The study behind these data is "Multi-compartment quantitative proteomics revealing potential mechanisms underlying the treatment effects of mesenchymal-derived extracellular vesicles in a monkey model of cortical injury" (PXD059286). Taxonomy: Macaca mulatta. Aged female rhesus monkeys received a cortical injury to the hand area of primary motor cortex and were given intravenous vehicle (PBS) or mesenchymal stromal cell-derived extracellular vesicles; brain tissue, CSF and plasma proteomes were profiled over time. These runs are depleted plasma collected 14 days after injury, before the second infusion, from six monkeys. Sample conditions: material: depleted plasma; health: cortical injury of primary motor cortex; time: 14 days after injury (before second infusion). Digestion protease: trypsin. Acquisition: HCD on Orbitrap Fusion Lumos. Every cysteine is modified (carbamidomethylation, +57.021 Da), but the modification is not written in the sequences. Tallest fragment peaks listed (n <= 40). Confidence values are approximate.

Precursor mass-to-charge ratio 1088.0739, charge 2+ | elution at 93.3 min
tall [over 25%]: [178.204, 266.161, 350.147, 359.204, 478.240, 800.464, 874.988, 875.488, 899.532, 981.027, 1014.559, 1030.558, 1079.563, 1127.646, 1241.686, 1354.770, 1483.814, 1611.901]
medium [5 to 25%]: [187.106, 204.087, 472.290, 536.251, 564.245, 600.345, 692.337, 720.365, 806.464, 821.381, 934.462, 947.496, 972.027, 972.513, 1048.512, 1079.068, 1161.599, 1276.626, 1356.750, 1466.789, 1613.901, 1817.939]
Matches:
1) DVPDHKELNLDVSIQLPSR - 0.50
2) DVPDHKELNLDVSLQLPSR - 0.50
Observed mass: 2174.133 Da
Assignments (top candidate): 187.106 (a2), 266.161 (HK internal), 350.147 (PDH internal), 359.204 (y3), 472.290 (y4), 478.240 (PDHK internal), 536.251 (a5), 564.245 (b5), 600.345 (y5), 692.337 (b6), 720.365 (PDHKEL internal), 800.464 (y7), 806.464 (y14(2+)), 821.381 (b7), 874.988 (y15(2+)), 875.488 (y15(2+)+i), 899.532 (y8), 934.462 (b8), 972.027 (y17-H2O(2+)), 972.513 (y17-NH3(2+)), 981.027 (y17(2+)), 1014.559 (y9), 1030.558 (y18(2+)), 1048.512 (b9), 1079.068 (prec-H2O(2+)), 1079.563 (prec-NH3(2+)), 1127.646 (y10), 1161.599 (b10), 1241.686 (y11), 1276.626 (b11), 1354.770 (y12), 1466.789 (y13-NH3), 1483.814 (y13), 1611.901 (y14)